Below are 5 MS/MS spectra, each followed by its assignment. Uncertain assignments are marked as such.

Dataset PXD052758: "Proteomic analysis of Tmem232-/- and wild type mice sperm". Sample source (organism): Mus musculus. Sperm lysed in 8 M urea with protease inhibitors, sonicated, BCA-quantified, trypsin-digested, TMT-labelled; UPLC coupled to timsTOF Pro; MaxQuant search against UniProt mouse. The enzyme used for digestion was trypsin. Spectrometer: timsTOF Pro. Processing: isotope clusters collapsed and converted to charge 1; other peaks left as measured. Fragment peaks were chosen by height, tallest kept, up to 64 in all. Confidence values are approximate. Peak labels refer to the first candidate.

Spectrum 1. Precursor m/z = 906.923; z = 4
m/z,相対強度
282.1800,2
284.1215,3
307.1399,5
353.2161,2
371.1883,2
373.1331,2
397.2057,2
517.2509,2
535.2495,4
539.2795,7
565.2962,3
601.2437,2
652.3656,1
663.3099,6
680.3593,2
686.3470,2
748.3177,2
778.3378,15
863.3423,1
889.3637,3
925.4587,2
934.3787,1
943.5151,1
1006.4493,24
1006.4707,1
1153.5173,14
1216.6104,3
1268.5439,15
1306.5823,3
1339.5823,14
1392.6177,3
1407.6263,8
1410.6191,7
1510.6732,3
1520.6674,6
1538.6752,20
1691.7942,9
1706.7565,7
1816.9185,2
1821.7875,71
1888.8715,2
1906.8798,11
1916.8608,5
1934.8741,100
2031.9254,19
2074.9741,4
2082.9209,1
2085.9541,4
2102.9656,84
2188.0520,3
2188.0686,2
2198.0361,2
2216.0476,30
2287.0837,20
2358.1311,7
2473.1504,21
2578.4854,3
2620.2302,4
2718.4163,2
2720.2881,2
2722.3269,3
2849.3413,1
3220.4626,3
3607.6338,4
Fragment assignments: none
Best match: unknown

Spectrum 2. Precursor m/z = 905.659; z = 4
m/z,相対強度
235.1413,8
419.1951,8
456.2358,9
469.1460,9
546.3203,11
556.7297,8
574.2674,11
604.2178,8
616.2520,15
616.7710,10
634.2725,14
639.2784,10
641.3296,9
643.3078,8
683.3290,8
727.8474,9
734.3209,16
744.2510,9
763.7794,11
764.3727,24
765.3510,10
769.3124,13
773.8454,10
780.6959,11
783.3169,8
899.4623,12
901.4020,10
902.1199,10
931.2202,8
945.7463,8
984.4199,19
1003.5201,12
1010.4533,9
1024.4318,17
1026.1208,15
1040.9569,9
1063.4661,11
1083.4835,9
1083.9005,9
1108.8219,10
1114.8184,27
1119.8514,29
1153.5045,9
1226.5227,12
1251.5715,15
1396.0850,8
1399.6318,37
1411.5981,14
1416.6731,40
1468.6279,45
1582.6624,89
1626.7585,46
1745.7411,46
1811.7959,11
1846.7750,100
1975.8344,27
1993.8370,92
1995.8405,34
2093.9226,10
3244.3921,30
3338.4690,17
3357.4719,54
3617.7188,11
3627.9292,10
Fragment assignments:
1846.78  y16
1993.84  y17
1582.66  y14
3357.47  y30
1626.76  b15
1745.74  y15
1399.63  b13
3244.39  y29
1119.85  y30+++
1975.83  y17-H2O
734.32  y13++
616.25  y16+++
546.32  b5
901.40  precursor-NH3++++
456.24  y4
783.32  y14-NH3++
235.14  a2
556.73  y9++
Best match: YVIGLEDHVGSNDQVFTYN[+0.9840]GANLETC[+57.0215]EHSHGR
Match probability: 0.80
Alternative assignments: YVIGLEDHVGSNDQVFTYNGAN[+0.9840]LETC[+57.0215]EHSHGR 0.10

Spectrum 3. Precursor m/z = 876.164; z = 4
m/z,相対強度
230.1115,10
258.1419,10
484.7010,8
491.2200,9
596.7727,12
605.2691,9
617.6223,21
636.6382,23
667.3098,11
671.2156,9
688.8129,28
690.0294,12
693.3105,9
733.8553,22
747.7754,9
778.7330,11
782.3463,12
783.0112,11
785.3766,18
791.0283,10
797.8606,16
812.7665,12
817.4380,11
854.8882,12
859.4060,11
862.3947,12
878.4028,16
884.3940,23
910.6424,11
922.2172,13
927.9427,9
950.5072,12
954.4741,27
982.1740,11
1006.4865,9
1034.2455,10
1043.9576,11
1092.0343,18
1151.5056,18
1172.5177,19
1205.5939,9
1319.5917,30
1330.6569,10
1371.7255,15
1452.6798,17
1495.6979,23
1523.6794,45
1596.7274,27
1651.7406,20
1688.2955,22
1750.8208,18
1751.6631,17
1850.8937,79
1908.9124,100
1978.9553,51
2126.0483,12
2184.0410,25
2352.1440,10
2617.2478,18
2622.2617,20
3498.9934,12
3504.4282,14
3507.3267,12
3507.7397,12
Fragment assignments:
1850.89  y20
1978.96  y22
1523.68  b17
1319.59  b15
688.81  b16++
954.47  y21++
1495.70  y16-NH3
884.39  b10
636.64  y21+++
617.62  y20+++
1651.74  b19
785.38  y8-NH3
1092.03  y24++
1151.51  b13
797.86  b18++
2126.05  y23
859.41  y9
1043.96  b24-H2O++
258.14  int(TGV)
491.22  b11++
Best match: GAP[+15.9949]GDRGEAGPP[+15.9949]GPAGFAGPP[+15.9949]GADGQPGAKGEPGDTGVK
Match probability: 0.20
Alternative assignments: GAP[+15.9949]GDRGEAGPP[+15.9949]GPAGFAGPPGADGQP[+15.9949]GAKGEPGDTGVK 0.15

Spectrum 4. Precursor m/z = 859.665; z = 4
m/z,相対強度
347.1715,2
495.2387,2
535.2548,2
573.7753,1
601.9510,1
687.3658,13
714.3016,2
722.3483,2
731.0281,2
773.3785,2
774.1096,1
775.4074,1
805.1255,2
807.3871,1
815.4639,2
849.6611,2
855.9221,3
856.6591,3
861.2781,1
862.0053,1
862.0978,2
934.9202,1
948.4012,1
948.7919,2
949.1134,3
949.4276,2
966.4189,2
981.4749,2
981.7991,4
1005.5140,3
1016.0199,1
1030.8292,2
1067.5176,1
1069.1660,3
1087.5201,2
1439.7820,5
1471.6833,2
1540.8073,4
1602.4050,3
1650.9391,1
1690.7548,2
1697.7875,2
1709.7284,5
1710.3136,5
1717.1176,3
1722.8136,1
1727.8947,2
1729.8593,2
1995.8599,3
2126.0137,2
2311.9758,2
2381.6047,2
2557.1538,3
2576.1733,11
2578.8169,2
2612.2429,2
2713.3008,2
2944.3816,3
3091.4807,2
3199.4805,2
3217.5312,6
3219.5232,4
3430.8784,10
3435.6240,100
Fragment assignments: none
Best match: no confident match

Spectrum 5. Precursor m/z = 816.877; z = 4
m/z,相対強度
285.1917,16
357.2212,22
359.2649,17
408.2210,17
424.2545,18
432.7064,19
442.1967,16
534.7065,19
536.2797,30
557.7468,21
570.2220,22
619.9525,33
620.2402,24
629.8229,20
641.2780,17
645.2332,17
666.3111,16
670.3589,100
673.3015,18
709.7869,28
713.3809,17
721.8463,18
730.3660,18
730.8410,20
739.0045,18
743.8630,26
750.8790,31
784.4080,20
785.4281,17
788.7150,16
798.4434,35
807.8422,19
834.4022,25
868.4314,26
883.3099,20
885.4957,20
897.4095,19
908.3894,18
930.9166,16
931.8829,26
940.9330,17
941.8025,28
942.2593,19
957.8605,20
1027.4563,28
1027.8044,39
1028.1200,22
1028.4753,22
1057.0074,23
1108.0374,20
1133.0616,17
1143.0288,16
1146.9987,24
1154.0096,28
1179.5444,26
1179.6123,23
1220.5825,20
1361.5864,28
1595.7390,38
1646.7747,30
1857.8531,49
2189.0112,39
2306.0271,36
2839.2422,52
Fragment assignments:
670.36  y6
2839.24  y25
1857.85  y16
798.44  y7
619.95  y16+++
536.28  y10++
1361.59  y24-H2O++
1027.46  y28+++
885.50  y8
721.85  y13-NH3++
673.30  y17+++
1143.03  y20++
Best match: ALGALVDSC[+57.0215]APGLC[+57.0215]PDWDSWDASKPVNNAR with a sodium ion in place of a proton (+21.982 Da); the site is not settled
Match probability: 0.40
Alternative assignments: nothing close